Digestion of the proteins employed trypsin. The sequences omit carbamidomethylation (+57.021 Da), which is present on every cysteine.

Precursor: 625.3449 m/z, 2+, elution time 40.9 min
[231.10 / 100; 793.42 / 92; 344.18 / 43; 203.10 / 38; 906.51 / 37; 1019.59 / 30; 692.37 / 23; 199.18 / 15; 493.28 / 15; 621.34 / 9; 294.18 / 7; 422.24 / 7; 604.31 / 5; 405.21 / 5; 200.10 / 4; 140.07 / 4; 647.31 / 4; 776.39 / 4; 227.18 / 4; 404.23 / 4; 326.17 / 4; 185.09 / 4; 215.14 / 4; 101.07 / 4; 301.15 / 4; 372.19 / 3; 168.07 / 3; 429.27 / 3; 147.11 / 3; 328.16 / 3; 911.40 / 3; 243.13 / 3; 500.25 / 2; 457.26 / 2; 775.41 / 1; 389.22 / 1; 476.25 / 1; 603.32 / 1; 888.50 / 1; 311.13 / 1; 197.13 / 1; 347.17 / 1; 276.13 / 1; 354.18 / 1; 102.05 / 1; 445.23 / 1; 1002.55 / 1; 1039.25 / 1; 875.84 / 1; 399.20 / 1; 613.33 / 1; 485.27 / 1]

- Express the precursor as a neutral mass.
  That works out to 1248.675 Da: (m/z − 1.00728) × 2.

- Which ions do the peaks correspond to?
  147.11 y1 +K
294.18 y2 +F
422.24 y3 +Q
493.28 y4 +A
621.34 y5 +Q
692.37 y6 +A
793.42 y7 +T
906.51 y8 +I
1019.59 y9 +L
231.10 b2 +TE
344.18 b3 +L
457.26 b4 +I
404.23 y3-H2O
405.21 y3-NH3
476.25 y4-NH3
604.31 y5-NH3
775.41 y7-H2O
776.39 y7-NH3
888.50 y8-H2O
1002.55 y9-NH3
326.17 b3-H2O
203.10 a2
429.27 a4
197.13 int IT-H2O
199.18 int LI-CO
200.10 int AQ
215.14 int IT
227.18 int LI
243.13 int EL
276.13 int QF
301.15 int TAQ
328.16 int QAQ
347.17 int AQF
372.19 int TAQA
399.20 int AQAQ
101.07 imm(Q)
102.05 imm(E)

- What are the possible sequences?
  TELITAQAQFK
P(correct): 99%

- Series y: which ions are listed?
  y1, y2, y3, y4, y5, y6, y7, y8 and y9.

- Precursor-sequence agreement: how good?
  m/z (calc) = 625.3430; error = +3.1 ppm.

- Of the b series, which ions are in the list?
  b2, b3 and b4.